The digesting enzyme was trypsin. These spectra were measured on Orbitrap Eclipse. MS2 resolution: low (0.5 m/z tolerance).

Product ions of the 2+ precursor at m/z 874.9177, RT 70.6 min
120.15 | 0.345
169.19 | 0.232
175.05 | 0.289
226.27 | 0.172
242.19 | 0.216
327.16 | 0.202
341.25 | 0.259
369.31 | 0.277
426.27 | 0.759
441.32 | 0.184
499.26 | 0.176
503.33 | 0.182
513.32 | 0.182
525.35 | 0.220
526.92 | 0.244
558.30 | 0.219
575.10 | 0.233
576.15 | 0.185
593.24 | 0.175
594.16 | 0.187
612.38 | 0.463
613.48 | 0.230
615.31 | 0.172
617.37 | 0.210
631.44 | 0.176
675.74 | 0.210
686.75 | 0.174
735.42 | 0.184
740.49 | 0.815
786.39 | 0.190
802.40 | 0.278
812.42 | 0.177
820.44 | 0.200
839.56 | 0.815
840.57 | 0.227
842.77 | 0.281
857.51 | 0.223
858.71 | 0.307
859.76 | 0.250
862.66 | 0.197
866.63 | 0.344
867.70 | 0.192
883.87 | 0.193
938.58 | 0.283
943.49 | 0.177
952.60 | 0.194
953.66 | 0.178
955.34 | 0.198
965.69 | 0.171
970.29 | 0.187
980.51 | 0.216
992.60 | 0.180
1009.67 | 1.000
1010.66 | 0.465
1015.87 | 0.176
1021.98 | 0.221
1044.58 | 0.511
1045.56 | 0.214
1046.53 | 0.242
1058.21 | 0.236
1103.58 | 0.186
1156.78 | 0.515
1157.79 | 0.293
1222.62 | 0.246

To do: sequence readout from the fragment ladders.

With m/z 874.9177 and charge 2+, the precursor has a neutral mass of 1747.821 Da.

With water plus a proton (19.018) as the starting point, the y ladder from the C-terminus reads:
y1 175.05: +156.03 = R
y3 369.31: +194.26 = possibly G + H, or P + P (order not shown)
y4 426.27: +56.96 = G
y5 525.35: +99.08 = V
y6 612.38: +87.03 = S
y7 740.49: +128.11 = K/Q
y8 839.56: +99.07 = V
y9 952.60: +113.04 = L/I
y10 1009.67: +57.07 = G
y11 1156.78: +147.11 = F
Gap from the last y ion to MH+: 592.05 = an open gap

Reading, N- to C-terminus: (592.05 Da)FGLV(K/Q)SVG(194.26 Da)R (unresolved stretches are given as masses). I and L are not distinguished.

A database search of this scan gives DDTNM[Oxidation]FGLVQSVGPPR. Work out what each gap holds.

DDTNM[Oxidation] accounts for the 592.05 gap (calc. 592.180).
PP accounts for the 194.26 gap (calc. 194.106).
The peptide's calculated mass is 1747.820 Da.

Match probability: 0.99
Annotation:
175.05  y1 +R
369.31  y3 +PP
426.27  y4 +G
525.35  y5 +V
612.38  y6 +S
740.49  y7 +Q
839.56  y8 +V
952.60  y9 +L
1009.67  y10 +G
1156.78  y11 +F
593.24  b5
992.60  y10-NH3 or b9-NH3
120.15  imm. F
613.48  y6 M+1
840.57  y8 M+1
1010.66  y10 M+1
1157.79  y11 M+1